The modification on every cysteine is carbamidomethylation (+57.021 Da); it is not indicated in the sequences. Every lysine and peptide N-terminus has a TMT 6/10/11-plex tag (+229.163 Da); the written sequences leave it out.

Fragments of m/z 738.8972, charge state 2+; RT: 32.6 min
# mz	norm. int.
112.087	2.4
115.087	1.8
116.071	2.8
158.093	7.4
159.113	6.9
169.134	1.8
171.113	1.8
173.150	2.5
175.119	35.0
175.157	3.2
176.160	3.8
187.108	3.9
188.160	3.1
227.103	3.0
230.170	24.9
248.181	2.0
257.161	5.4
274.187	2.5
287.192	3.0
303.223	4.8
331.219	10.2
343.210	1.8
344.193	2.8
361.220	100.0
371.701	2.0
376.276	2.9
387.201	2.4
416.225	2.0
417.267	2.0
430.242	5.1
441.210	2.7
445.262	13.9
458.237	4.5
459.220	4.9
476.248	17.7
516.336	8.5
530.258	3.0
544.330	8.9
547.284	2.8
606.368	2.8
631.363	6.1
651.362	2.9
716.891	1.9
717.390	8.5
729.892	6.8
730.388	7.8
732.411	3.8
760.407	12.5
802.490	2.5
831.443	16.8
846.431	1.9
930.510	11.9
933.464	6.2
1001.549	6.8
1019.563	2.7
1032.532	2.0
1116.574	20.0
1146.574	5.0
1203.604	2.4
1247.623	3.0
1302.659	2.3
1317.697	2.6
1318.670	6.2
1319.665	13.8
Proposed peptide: TNVSEAVAN(deam)SVR
Confidence: 99%
Alternative assignments: none
Mods: deamidation on N9
Elemental formula: C58[13C]4H106N17[15N]O23
Calculated mass: 1475.7783 Da
Matched intensity: 82%
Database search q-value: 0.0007
Protein's organism: Oreochromis niloticus
Residues whose order the peaks leave open: none
Fragment assignments: 112.087: imm(R-17), 158.093: y1-17, 159.113: internal-VS-28, 171.113: internal-AV, 175.119: y1, 187.108: internal-VS, 230.170: tag ion, 257.161: y2-17, 274.187: y2, 303.223: a1, 331.219: b1, 343.210: y3-18, 344.193: y3-17, 361.220: y3, 417.267: a2, 445.262: b2, 458.237: y4-18, 459.220: y4-17, 476.248: y4, 516.336: a3, 530.258: y5-17, 544.330: b3, 547.284: y5, 631.363: b4, 717.390: y7, 729.892: parent-18^2, 730.388: parent-17^2, 732.411: a5, 760.407: b5, 831.443: b6, 846.431: y8, 930.510: b7, 933.464: y9, 1001.549: b8, 1032.532: y10, 1116.574: b9, 1146.574: y11, 1203.604: b10

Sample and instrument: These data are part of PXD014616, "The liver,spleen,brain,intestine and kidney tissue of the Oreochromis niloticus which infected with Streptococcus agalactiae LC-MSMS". Taxonomy: Oreochromis niloticus niloticus. Experimental condition: fraction: 5. The digest was prepared with trypsin. Instrument = Q Exactive; fragmentation = HCD.